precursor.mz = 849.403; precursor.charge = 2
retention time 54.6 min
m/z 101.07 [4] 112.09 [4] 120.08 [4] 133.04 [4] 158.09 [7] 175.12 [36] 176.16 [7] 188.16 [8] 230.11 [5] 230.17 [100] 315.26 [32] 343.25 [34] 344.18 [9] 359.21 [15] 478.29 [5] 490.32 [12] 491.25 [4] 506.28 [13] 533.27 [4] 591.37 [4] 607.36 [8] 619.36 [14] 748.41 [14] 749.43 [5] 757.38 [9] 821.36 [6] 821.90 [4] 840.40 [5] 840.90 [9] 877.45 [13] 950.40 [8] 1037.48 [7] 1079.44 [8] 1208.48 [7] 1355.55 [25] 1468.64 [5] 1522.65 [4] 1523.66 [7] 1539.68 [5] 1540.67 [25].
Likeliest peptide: (+229.16)-IFEEQ(+0.98)C(+57.02)QTQER, 99%
Modified residues: a TMT 6/10/11-plex tag on the N-terminus, deamidation on Q5 and carbamidomethylation on C6 | Explained intensity: 73% | Protein's organism: Mus musculus | Measured neutral mass: 1696.791 Da | Order not shown by the fragments: T8-E10
What each peak is:
  101.07 immonium Q
  112.09 immonium R-NH3
  120.08 immonium F
  133.04 immonium C(cam)
  158.09 y1-NH3+
  175.12 y1+
  230.11 int. QT
  230.17 cleaved tag
  315.26 a1+
  343.25 b1+
  490.32 b2+
  533.27 y4+
  591.37 a3+
  619.36 b3+
  748.41 b4+
  821.36 y6+
  840.40 parent-H2O++
  840.90 parent-NH3++
  877.45 b5+
  950.40 y7+
  1037.48 b6+
  1079.44 y8+
  1208.48 y9+
  1355.55 y10+

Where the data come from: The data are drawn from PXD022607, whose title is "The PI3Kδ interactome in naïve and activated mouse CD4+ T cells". The sample originates from Mus musculus. The sample: material: CD4+ T cell blasts; extract: streptavidin affinity purification; mixed: p110δ-AviTag vs control pull-down, unstimulated vs TCR-stimulated. Protease used: trypsin. Fragmentation was carried out by HCD, with Q Exactive Plus as the instrument.